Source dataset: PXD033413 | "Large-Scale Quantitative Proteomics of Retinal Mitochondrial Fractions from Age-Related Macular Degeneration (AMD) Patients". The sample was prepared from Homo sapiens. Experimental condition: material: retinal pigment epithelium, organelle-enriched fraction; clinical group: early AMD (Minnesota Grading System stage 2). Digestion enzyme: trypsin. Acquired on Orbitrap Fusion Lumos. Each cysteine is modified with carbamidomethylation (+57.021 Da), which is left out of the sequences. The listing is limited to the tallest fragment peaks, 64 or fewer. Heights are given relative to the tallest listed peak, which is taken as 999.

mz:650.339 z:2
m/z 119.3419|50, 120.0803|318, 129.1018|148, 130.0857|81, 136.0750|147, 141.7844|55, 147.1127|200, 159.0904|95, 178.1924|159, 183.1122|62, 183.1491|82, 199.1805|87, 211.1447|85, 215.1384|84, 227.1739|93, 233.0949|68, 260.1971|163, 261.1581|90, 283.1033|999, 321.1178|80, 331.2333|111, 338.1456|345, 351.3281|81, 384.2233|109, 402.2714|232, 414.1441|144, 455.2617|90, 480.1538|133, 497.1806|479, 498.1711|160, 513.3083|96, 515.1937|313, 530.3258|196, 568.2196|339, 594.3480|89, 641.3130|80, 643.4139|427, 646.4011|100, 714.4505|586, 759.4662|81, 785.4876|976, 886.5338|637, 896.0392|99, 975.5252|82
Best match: (pyro)-QGNMTAALQAALK
ID confidence: confident, 99%
Calculated monoisotopic mass: 1298.6653 Da | Share of listed intensity explained: 69% | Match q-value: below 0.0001 | Source protein: Actin-related protein 2/3 complex subunit 5 (ARPC5, O15511) | Species: Homo sapiens | Measured neutral mass: 1298.663 Da | Residues the ladder does not order: Q1-N3
Ion assignments: y1 147.1127, y2 260.1971, y3 331.2333, y4 402.2714, y5 530.3258, y6 643.4139, y7 714.4505, y8 785.4876, y9 886.5338, b3 283.1033, b4 414.1441, b5 515.1937, y1-H2O 129.1018, y1-NH3 130.0857, y5-NH3 513.3083, b5-H2O 497.1806, b6-H2O 568.2196, internal MT 233.0949, internal AALQ 384.2233